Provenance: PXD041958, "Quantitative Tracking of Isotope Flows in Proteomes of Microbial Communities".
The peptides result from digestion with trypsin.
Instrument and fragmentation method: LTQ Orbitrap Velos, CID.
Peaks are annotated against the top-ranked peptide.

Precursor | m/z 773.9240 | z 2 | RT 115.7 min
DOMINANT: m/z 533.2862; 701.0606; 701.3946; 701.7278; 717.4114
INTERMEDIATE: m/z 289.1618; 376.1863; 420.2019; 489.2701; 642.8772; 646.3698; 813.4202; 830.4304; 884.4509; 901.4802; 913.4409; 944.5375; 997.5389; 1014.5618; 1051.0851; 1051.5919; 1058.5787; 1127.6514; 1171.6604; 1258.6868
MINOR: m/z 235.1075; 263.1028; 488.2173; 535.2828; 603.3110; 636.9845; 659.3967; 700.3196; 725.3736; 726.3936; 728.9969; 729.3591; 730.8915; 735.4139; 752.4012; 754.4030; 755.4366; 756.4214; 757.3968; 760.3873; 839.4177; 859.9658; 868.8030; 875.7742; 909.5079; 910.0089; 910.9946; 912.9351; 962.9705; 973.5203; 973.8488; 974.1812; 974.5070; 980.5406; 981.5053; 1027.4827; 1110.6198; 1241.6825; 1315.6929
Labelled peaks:
  289.1618 y3 +GGR
  420.2019 y4 +M
  533.2862 y5 +L
  646.3698 y6 +I
  717.4114 y7 +A
  944.5375 y9 +NI
  1058.5787 y10 +N
  1171.6604 y11 +L
  642.8772 y12^2 +L
  263.1028 b2 +DF
  376.1863 b3 +L
  489.2701 b4 +L
  603.3110 b5 +N
  901.4802 b8 +NIA
  1014.5618 b9 +I
  1127.6514 b10 +L
  1258.6868 b11 +M
  813.4202 b7-17
  884.4509 b8-17
  997.5389 b9-17
  1110.6198 b10-17
  235.1075 a2
Suggested sequence: DFLLNNIAILMGGR - confident, 99%
Precursor mass error: -0.2 ppm
Matched intensity: 48%
Cleavages seen: 9 of 13